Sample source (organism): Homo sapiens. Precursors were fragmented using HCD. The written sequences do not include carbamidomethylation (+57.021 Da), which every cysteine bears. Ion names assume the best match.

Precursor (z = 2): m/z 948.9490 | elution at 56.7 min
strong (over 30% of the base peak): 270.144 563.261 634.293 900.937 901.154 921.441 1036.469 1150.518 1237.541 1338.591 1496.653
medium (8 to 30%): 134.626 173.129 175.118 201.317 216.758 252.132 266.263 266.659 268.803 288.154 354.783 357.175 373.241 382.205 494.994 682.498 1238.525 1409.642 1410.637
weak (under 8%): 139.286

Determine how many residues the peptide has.
The peptide is 18 residues long.

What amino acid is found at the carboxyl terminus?
Arginine [R].

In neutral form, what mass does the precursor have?
1895.883 Da; that is (m/z − 1.00728) times 2.

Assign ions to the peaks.
y1 at 175.12; y4 at 563.26; y5 at 634.29; y8 at 921.44; y9 at 1036.47; y10 at 1150.52; y11 at 1237.54; y12 at 1338.59; y14 at 1496.65; b3 at 288.15; b3-18 at 270.14; a2 at 173.13

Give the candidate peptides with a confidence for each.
{"LSSLSATSNN[Deamidated]STVACIDR": "98%"}

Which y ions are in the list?
y1, y4, y5, y8, y9, y10, y11, y12 and y14.

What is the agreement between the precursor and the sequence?
Taking 948.9520 as the calculated m/z, the error equals -3.2 ppm.

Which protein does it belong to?
Epidermal growth factor receptor (EGFR, P00533), residues 1035 to 1052.